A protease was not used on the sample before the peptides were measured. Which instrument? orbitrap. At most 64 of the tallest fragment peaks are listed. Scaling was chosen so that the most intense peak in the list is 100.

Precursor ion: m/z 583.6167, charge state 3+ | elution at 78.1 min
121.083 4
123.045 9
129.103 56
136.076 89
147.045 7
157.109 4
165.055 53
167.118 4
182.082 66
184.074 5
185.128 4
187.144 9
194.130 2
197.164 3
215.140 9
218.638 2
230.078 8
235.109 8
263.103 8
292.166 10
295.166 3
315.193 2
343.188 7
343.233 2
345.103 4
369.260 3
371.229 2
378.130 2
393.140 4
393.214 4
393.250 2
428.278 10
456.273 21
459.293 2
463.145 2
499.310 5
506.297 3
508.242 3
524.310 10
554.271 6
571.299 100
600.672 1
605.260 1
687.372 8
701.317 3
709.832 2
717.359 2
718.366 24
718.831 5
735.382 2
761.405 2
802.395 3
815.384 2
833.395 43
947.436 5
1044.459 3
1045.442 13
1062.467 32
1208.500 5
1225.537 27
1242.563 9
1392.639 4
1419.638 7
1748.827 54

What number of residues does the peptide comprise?
The peptide has 13 residues.

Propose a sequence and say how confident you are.
RWIDFDNDYKTLY
Est. probability: 99%
Could also be: none

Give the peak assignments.
b4: 571.299
imm. Y: 136.076
y1: 182.082
prec: 1748.827
b6: 833.395
b8: 1062.467
b9: 1225.537
b5: 718.366
b3: 456.273
b8-NH3: 1045.442
internal YK: 292.166
a3: 428.278
y4: 524.310
internal TL-CO: 187.144
internal TL: 215.140
y5: 687.372
internal DF-CO: 235.109
internal DN: 230.078
internal DF: 263.103
b2: 343.188
b4-NH3: 554.271
b9-NH3: 1208.500
b11-H2O^2: 718.831
b7: 947.436
internal DND: 345.103
internal NDY: 393.140
internal YKT: 393.214
y2: 295.166
y6: 802.395
y4-H2O: 506.297
b8-H2O: 1044.459
internal DYKT: 508.242
internal DFD: 378.130
b6-H2O: 815.384
a2: 315.193
internal KTL: 343.233

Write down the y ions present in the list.
y1, y2, y4, y5 and y6.

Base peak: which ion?
m/z 571.299: b4, the first 4 residues (RWID), charge 1+.